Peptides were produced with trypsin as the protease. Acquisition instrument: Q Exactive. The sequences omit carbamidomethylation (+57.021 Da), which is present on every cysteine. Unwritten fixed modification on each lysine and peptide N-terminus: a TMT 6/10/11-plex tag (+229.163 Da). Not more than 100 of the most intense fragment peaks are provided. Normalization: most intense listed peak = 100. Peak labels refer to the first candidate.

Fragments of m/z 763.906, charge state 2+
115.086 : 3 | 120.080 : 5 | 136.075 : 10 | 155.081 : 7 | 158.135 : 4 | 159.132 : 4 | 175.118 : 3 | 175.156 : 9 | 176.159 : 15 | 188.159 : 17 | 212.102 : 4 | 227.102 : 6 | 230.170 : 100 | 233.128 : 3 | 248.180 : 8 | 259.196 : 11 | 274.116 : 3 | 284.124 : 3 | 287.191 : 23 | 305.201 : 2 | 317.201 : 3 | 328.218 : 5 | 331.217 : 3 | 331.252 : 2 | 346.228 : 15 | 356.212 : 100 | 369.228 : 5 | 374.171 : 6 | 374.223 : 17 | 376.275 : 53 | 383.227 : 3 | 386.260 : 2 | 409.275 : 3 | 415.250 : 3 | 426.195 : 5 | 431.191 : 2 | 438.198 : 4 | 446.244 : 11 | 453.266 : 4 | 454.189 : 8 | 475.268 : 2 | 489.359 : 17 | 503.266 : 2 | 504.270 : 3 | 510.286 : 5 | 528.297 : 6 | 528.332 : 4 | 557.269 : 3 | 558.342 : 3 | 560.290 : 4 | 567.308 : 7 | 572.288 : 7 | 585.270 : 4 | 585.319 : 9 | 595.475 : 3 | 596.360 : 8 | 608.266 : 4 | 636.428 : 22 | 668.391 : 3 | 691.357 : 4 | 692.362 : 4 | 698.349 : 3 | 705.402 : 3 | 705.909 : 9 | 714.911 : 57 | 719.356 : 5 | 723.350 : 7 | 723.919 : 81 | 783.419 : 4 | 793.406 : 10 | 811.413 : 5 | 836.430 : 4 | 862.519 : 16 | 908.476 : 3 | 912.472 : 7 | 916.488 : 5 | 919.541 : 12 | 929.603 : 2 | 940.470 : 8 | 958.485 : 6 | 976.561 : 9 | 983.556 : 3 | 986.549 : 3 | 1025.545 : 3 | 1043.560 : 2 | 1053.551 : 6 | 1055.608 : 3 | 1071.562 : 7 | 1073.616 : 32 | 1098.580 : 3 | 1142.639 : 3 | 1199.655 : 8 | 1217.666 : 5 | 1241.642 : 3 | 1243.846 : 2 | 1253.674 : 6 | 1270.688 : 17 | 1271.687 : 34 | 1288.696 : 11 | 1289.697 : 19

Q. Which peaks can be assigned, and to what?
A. y1 +K = 376.275, y2 +L = 489.359, y3 +F = 636.428, y5 +PE = 862.519, y6 +G = 919.541, y7 +G = 976.561, y8 +P = 1073.616, b1 +G = 287.191, b2 +S(+79.97) = 454.189, b4 +PG = 608.266, y8-H2O = 1055.608, y9-H3PO4 = 1142.639, b2-H3PO4 = 356.212, b3-H3PO4 = 453.266, b4-H3PO4 = 510.286, b5-H3PO4 = 567.308, b7-H3PO4 = 793.406, b8-H3PO4 = 940.470, b9-H3PO4 = 1053.551, a1 = 259.196, a2 = 426.195, prec-H3PO4++ = 714.911, internal PG = 155.081, internal PGG = 212.102, internal PE = 227.102, internal GPE = 284.124, internal PEF = 374.171, internal GPEF = 431.191, internal PGGPE = 438.198, Imm-F = 120.080, cleaved tag = 230.170

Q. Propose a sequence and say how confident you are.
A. GS(+79.97)PGGPEFLK (99%)

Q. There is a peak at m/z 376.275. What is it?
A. The peak at m/z 376.275 is the ion y1, which here means the last residue (K), charge 1+.

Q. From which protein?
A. FLYWCH-type zinc finger-containing protein 1 (FLYWCH1, Q4VC44), residues 502 to 511.

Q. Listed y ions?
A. y1, y2, y3, y5, y6, y7 and y8.

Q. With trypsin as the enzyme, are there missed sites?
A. Missed sites: 0.